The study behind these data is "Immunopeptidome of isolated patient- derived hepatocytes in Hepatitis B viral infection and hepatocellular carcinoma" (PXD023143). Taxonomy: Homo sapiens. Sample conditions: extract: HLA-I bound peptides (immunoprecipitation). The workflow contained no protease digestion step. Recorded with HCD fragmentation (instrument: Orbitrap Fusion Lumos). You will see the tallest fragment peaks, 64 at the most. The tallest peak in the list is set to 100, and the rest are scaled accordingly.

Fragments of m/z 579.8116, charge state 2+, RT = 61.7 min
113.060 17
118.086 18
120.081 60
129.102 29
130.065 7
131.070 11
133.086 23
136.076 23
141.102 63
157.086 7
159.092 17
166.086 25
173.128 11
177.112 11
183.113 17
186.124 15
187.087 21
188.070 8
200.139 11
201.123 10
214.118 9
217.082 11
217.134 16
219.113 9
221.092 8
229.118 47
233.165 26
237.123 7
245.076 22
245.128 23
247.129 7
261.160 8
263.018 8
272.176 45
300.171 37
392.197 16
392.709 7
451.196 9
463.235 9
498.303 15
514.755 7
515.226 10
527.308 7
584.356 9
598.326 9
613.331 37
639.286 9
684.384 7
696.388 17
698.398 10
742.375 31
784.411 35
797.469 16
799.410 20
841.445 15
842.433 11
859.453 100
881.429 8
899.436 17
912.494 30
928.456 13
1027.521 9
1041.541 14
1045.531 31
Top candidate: LWGKVNVDEV 0.99
Mods: none | Molecular formula: C53H83N13O16 | Mass error: +0.5 ppm | Explained intensity: 35% | Cleavages seen: 7 of 9 | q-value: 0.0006 | Protein: Hemoglobin subunit beta (HBB, P68871) | Neutral mass: 1157.609 Da
Assigned peaks:
y1 118.086
Imm-W 159.092
y2-H2O 229.118
y2 247.129
a2 272.176
b2 300.171
y7-H2O²⁺ 392.709
y9-NH3²⁺ 514.755
b5 584.356
b6 698.398
b7 797.469
y8-H2O 841.445
y8-NH3 842.433
y8 859.453
b8 912.494
y9-H2O 1027.521
b9 1041.541
y9 1045.531